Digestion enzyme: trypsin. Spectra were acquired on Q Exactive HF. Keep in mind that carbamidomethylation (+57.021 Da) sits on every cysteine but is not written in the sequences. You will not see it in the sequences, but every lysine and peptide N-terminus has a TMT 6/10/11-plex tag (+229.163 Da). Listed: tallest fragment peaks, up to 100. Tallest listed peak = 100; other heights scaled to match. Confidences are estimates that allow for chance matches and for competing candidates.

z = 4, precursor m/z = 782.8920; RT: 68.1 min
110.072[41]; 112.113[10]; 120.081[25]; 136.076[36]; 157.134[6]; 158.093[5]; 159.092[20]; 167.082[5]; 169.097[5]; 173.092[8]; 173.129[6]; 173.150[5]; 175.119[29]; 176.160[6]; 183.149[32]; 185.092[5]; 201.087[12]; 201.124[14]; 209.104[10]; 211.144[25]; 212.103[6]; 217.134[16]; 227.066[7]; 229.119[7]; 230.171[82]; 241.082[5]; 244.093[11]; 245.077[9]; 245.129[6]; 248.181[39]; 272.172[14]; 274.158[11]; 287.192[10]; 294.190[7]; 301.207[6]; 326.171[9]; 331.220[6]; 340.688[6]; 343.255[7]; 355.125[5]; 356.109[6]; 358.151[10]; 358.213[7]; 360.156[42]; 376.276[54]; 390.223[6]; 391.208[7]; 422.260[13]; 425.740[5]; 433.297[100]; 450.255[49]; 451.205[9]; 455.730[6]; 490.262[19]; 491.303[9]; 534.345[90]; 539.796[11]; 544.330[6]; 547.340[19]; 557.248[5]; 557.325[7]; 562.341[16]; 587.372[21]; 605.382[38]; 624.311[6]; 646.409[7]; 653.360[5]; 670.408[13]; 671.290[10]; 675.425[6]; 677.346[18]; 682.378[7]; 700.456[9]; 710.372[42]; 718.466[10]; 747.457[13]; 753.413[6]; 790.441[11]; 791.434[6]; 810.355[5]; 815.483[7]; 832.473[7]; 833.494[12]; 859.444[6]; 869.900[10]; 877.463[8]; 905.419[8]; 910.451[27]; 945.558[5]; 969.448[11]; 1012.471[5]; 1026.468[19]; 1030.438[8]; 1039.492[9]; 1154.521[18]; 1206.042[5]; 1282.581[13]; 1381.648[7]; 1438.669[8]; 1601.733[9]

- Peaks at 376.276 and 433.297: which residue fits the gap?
  The residue matching the gap of 57.021 is glycine (G), residue mass 57.021.

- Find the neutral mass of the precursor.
  Computed: 3127.539 Da. Method: (m/z − 1.00728) × 4.

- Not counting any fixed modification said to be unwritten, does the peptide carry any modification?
  Modifications to report: none.

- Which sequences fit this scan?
  GYPYAEEDQVGYHAQNPFDLATGK (very high)

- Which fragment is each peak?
  376.276 [y1] | 433.297 [y2] | 534.345 [y3] | 605.382 [y4] | 718.466 [y5] | 833.494 [y6] | 287.192 [b1] | 450.255 [b2] | 710.372 [b4] | 910.451 [b6] | 1039.492 [b7] | 1154.521 [b8] | 1282.581 [b9] | 1381.648 [b10] | 1438.669 [b11] | 1601.733 [b12] | 869.900 [b13(2+)] | 905.419 [b14(2+)] | 969.448 [b15(2+)] | 1026.468 [b16(2+)] | 1206.042 [b19(2+)] | 587.372 [y4-18] | 294.190 [y4-18(2+)] | 700.456 [y5-18] | 815.483 [y6-18] | 422.260 [a2] | 682.378 [a4] | 173.092 [int AT] | 201.087 [int AE] | 201.124 [int DL-28] | 209.104 [int HA] | 212.103 [int NP] | 217.134 [int PF-28] | 227.066 [int ED-18] | 229.119 [int DL] | 244.093 [int DQ] | 245.077 [int ED] | 245.129 [int PF] | 358.151 [int GYH] | 360.156 [int PFD] | 451.205 [int HAQN] | 110.072 [imm. H] | 120.081 [imm. F] | 136.076 [imm. Y] | 230.171 [tag ion]
Probable second peptide in the scan: FNADISYDENSITVNGK (3+), giving 547.340 [y3] | 646.409 [y4] | 677.346 [b4] | 747.457 [y5] | 877.463 [b6]